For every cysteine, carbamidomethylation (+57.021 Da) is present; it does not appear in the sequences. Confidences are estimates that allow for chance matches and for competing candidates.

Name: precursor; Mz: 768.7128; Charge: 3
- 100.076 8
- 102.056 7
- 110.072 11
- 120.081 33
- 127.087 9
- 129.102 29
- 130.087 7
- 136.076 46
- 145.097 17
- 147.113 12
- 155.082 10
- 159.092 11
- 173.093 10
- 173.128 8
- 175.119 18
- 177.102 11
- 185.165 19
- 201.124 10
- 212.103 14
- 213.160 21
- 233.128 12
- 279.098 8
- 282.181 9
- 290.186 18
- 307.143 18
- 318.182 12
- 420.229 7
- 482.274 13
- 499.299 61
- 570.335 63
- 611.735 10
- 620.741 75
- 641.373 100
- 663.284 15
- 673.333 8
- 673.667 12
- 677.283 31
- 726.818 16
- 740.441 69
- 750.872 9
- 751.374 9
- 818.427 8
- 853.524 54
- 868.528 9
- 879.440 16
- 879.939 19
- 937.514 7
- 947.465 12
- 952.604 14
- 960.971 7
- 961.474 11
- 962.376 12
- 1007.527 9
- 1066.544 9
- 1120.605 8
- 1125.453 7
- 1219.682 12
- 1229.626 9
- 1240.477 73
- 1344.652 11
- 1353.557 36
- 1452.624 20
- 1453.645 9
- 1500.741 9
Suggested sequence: ATGGPYGSLGVDYEFEKLLCK
P(correct): 0.99
Chemical formula: C104H158N24O33S
Intensity explained: 26%
Backbone bonds with an ion: 11 of 20
Taxon: Mus musculus
Measured neutral mass: 2303.117 Da
Order not shown by the fragments: A1-T2, G3-P5, G7-L9, G10-V11, F15-L18
Interpreted peaks:
- 100.076 8 "?"
- 102.056 7 "E immonium"
- 110.072 11 "?"
- 120.081 33 "F immonium"
- 127.087 9 "?"
- 129.102 29 "y1-18"
- 130.087 7 "y1-17"
- 136.076 46 "Y immonium"
- 145.097 17 "a2"
- 147.113 12 "y1"
- 155.082 10 "b2-18"
- 159.092 11 "?"
- 173.093 10 "b2"
- 173.128 8 "?"
- 175.119 18 "?"
- 177.102 11 "?"
- 185.165 19 "?"
- 201.124 10 "?"
- 212.103 14 "b3-18"
- 213.160 21 "?"
- 233.128 12 "?"
- 279.098 8 "?"
- 282.181 9 "?"
- 290.186 18 "?"
- 307.143 18 "y2"
- 318.182 12 "?"
- 420.229 7 "y3"
- 482.274 13 "?"
- 499.299 61 "?"
- 570.335 63 "?"
- 611.735 10 "?"
- 620.741 75 "?"
- 641.373 100 "?"
- 663.284 15 "?"
- 673.333 8 "?"
- 673.667 12 "?"
- 677.283 31 "?"
- 726.818 16 "?"
- 740.441 69 "?"
- 750.872 9 "y12^2"
- 751.374 9 "y12^2 iso1"
- 818.427 8 "?"
- 853.524 54 "?"
- 868.528 9 "?"
- 879.440 16 "y15^2"
- 879.939 19 "y15^2 iso1"
- 937.514 7 "y7"
- 947.465 12 "?"
- 952.604 14 "?"
- 960.971 7 "y16^2"
- 961.474 11 "y16^2 iso1"
- 962.376 12 "?"
- 1007.527 9 "?"
- 1066.544 9 "y8"
- 1120.605 8 "?"
- 1125.453 7 "?"
- 1219.682 12 "?"
- 1229.626 9 "y9"
- 1240.477 73 "?"
- 1344.652 11 "y10"
- 1353.557 36 "?"
- 1452.624 20 "?"
- 1453.645 9 "?"
- 1500.741 9 "y12"

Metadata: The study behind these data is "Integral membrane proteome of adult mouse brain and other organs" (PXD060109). Taxonomy: Mus musculus. Sample conditions: genotype: wild type; material: forebrain; extract: integral membrane fraction (carbonate-extracted); time: adult. Proteolysis: trypsin.